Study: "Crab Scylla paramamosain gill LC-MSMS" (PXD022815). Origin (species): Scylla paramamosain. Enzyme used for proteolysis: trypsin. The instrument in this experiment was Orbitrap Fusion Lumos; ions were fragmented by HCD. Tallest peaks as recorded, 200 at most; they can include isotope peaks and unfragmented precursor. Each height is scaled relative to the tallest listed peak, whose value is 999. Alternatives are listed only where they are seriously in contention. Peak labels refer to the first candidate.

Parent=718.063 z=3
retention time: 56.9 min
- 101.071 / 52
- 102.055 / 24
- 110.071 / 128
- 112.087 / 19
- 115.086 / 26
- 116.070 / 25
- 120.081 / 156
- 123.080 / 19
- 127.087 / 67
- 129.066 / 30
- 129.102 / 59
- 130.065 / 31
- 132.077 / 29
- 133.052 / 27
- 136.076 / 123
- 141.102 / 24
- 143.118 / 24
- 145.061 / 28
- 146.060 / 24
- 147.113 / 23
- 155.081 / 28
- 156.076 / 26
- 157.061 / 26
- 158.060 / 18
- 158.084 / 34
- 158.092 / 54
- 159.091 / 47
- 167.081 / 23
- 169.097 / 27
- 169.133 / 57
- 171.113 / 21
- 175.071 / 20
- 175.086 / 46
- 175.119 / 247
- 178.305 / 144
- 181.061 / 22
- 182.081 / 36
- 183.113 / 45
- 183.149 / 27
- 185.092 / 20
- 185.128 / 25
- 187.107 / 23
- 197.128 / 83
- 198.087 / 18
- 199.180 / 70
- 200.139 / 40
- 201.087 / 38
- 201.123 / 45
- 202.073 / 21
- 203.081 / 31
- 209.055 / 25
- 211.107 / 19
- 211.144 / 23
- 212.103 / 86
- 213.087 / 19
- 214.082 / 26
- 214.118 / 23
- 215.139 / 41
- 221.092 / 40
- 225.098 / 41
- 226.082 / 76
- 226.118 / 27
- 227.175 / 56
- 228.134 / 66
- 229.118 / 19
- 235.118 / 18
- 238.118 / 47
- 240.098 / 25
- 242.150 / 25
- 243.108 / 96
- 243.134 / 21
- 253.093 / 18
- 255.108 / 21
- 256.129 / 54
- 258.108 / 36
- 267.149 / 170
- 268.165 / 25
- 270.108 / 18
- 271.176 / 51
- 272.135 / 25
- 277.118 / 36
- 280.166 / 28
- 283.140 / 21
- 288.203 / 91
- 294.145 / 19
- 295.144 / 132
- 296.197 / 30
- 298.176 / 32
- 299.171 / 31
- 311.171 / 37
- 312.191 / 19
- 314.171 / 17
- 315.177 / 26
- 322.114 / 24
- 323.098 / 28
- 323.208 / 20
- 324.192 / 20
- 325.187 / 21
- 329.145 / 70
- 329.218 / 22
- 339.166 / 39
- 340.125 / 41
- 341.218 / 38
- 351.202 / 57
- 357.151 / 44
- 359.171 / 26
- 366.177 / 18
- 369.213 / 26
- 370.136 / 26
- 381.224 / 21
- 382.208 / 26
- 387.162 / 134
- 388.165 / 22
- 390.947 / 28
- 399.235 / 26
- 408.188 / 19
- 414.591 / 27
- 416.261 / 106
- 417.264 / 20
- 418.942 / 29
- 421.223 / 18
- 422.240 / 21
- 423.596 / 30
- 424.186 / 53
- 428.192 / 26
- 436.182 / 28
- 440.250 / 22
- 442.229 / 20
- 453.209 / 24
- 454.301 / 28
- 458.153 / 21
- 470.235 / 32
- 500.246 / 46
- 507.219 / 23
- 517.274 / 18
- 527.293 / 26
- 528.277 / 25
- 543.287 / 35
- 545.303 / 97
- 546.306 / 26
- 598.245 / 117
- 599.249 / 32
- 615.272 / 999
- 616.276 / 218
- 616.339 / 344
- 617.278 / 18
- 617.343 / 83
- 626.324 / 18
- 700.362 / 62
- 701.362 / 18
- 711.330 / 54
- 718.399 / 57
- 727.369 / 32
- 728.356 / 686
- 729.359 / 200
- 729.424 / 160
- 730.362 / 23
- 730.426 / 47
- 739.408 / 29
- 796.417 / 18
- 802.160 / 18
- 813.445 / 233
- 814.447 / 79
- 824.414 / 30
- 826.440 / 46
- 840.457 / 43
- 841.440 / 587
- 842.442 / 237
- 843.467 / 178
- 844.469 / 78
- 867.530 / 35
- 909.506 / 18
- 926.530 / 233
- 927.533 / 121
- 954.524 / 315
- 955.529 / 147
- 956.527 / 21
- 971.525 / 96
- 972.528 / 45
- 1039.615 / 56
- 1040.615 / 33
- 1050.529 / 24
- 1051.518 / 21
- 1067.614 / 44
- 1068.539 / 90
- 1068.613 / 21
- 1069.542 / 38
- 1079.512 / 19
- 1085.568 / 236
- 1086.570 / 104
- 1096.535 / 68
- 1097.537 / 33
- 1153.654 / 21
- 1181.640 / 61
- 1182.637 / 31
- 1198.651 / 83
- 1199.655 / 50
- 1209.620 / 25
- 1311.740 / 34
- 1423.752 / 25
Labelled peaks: y1 175.119; y2 288.203; y3 416.261; y4 545.303; y5 616.339; y6 729.424; y7 843.467; y7^2 422.240; y8 971.525; y9 1085.568; y9^2 543.287; y10 1198.651; y11 1311.740; b2 272.135; b3 387.162; b4 500.246; b5 615.272; b6 728.356; b7 841.440; b7^2 421.223; b8 954.524; b9 1067.614; b10 1181.640; b12 1423.752; y1-NH3 158.092; y2-NH3 271.176; y3-NH3 399.235; y4-H2O 527.293; y4-NH3 528.277; y7-NH3 826.440; y9-NH3 1068.539; b2-NH3 255.108; b3-NH3 370.136; b5-NH3 598.245; b6-NH3 711.330; b7-NH3 824.414; a3 359.171; a6 700.362; a7 813.445; a8 926.530; a9 1039.615; a10 1153.654; int IA 185.128; int II-CO 199.180; int IN-CO 200.139; int AE 201.087; int DI-CO 201.123; int II 227.175; int IN 228.134; int DI 229.118; int EQ-H2O 240.098; int QI 242.150; int NQ 243.108; int EQ 258.108; int NIA 299.171; int IAE 314.171; int AEQ 329.145; int LIN 341.218; int NQN 357.151; int IAEQ 442.229; int ILIN 454.301; int INQN 470.235; imm. Q 101.071; imm. E 102.055; imm. R-NH3 112.087; b3 isotope 388.165; y3 isotope 417.264; y4 isotope 546.306; b5-NH3 isotope 599.249; b5 isotope 616.276; b5 2nd isotope 617.278; y5 isotope 617.343; a6 isotope 701.362; b6 isotope 729.359; b6 2nd isotope 730.362; y6 isotope 730.426; a7 isotope 814.447; b7 isotope 842.442; y7 isotope 844.469; a8 isotope 927.533; b8 isotope 955.529; b8 2nd isotope 956.527; y8 isotope 972.528; a9 isotope 1040.615; b9 isotope 1068.613; y9-NH3 isotope 1069.542; y9 isotope 1086.570; b10 isotope 1182.637; y10 isotope 1199.655
Interpretation: RDDIDIILINQNIAEQIR
Assignment confidence: very high
Molecular formula: C92H158N28O31; Backbone bonds with an ion: 16 of 17; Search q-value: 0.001; Protein: V-type proton ATPase subunit F (O3P69_008980, A0AAW0TST5); Location: 61-78